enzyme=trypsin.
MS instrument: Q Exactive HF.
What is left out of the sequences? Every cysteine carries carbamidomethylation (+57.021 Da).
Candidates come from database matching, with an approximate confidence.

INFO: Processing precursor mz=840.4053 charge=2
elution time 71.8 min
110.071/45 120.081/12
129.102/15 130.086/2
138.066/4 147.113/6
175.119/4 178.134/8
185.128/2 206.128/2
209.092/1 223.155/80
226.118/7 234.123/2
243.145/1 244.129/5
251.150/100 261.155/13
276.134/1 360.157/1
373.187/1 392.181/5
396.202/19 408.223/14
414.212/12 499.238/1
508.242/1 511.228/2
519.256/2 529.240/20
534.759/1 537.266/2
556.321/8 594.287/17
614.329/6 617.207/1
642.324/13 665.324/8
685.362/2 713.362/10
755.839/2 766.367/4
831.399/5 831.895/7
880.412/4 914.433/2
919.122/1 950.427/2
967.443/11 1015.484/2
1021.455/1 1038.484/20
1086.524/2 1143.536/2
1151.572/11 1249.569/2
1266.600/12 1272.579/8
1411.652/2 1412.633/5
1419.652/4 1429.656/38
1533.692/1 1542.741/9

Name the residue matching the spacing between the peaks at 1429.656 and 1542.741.
The spacing of 113.085 matches leucine or isoleucine (L/I), whose residue mass is 113.084.

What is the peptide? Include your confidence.
HLYDIASNTAGEFNK (secure, 99%)

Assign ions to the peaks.
mz,ion
147.113,y1 +K
261.155,y2 +N
408.223,y3 +F
537.266,y4 +E
594.287,y5 +G
665.324,y6 +A
766.367,y7 +T
880.412,y8 +N
967.443,y9 +S
1038.484,y10 +A
1151.572,y11 +I
1266.600,y12 +D
1429.656,y13 +Y
1542.741,y14 +L
251.150,b2 +HL
414.212,b3 +Y
529.240,b4 +D
642.324,b5 +I
713.362,b6 +A
914.433,b8 +SN
1015.484,b9 +T
508.242,b9(2+)
1086.524,b10 +A
1143.536,b11 +G
1272.579,b12 +E
1419.652,b13 +F
1533.692,b14 +N
129.102,y1-H2O
130.086,y1-NH3
243.145,y2-H2O
244.129,y2-NH3
519.256,y4-H2O
950.427,y9-NH3
1021.455,y10-NH3
1249.569,y12-NH3
1411.652,y13-H2O
1412.633,y13-NH3
396.202,b3-H2O
511.228,b4-H2O
499.238,b9-H2O(2+)
534.759,b10-H2O(2+)
223.155,a2
614.329,a5
685.362,a6
831.399,p-H2O(2+)
831.895,p-NH3(2+)
185.128,int IA
392.181,int LYD
110.071,imm(H)
120.081,imm(F)

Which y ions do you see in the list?
y1, y2, y3, y4, y5, y6, y7, y8, y9, y10, y11, y12, y13 and y14.

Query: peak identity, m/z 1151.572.
Peak at m/z 1151.572, assigned y11: the last 11 residues (IASNTAGEFNK), charge 1+.